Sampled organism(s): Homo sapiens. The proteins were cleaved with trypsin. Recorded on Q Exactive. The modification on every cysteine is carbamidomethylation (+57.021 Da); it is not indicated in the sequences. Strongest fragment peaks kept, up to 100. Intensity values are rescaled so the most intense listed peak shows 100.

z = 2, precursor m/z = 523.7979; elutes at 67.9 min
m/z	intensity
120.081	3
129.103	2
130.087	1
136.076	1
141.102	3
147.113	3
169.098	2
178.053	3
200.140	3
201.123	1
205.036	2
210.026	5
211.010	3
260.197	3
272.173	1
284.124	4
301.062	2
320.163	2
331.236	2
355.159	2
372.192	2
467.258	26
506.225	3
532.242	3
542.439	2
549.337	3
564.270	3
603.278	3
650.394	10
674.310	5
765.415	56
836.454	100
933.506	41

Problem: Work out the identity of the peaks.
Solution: 147.113 y1, 260.197 y2, 331.236 y3, 549.337 y5, 650.394 y6, 765.415 y7, 836.454 y8, 933.506 y9, 467.258 y9^2, 129.103 y1-18, 130.087 y1-17, 141.102 internal-PA-28, 169.098 internal-PA, 284.124 internal-PAD, 320.163 internal-TFA, 532.242 internal-PADTF, 603.278 internal-PADTFA, 120.081 immonium F

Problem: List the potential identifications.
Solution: IPADTFAALK, 0.99

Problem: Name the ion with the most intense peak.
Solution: Peak at m/z 836.454, assigned y8: the last 8 residues (ADTFAALK), charge 1+.

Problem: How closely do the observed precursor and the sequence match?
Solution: The mass error is +0.4 ppm, as the calculated m/z is 523.7977.

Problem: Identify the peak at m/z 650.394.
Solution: The ion observed at m/z 650.394 is y6. It represents the last 6 residues (TFAALK), charge 1+.